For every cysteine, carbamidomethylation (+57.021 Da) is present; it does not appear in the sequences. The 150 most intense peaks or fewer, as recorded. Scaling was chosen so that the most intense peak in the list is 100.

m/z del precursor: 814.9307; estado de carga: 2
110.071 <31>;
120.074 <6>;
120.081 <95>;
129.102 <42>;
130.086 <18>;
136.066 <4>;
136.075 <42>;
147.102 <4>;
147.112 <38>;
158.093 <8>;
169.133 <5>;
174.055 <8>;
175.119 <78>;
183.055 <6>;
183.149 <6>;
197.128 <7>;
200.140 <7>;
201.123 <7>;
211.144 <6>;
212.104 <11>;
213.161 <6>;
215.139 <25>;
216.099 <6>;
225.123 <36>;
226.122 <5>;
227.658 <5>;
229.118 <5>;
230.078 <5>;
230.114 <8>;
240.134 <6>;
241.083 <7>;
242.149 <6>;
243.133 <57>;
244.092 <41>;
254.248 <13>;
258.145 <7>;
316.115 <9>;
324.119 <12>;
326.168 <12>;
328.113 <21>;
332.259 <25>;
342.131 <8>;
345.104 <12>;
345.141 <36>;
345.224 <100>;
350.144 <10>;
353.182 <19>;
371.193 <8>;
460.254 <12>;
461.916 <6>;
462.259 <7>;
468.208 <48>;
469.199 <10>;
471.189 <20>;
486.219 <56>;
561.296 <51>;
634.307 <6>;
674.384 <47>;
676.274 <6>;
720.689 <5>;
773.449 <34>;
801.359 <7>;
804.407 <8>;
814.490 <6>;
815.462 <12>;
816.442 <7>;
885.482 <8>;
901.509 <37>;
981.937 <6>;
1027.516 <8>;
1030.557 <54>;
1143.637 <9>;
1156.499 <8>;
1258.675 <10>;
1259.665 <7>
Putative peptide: (fo)-ITQDLEQVITDGLR
How sure: fairly high
Modified residues: formylation on the N-terminus
Intensity explained: 57%
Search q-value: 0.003
Explained peaks: y1-NH3 (158.093), y1 (175.119), internal DL-CO (201.123), internal TQ-H2O (212.104), internal VI (213.161), a2 (215.139), internal QD-CO (216.099), b2-H2O (225.123), internal DL (229.118), internal TQ (230.114), b2 (243.133), internal QD (244.092), internal TQD (345.141), y3 (345.224), b3-H2O (353.182), b3 (371.193), y4 (460.254), b4-H2O (468.208), b4-NH3 (469.199), b4 (486.219), y5 (561.296), y6 (674.384), y7 (773.449), y8 (901.509), y9 (1030.557), y10 (1143.637), y11 (1258.675)

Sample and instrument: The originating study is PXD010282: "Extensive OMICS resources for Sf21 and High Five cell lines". Organisms in this study: Spodoptera frugiperda and Trichoplusia ni. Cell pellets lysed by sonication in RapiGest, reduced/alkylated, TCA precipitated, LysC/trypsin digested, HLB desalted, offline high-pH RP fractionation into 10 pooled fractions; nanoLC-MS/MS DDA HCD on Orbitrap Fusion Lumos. Conditions of this sample: strain: Sf21; material: cells; extract: tryptic peptides, high pH reversed-phase prefractionated; method: MaxQuant Andromeda peak list, HCD FTMS. Digested with trypsin. Charge deconvolution was applied to those fragments whose charge was readable.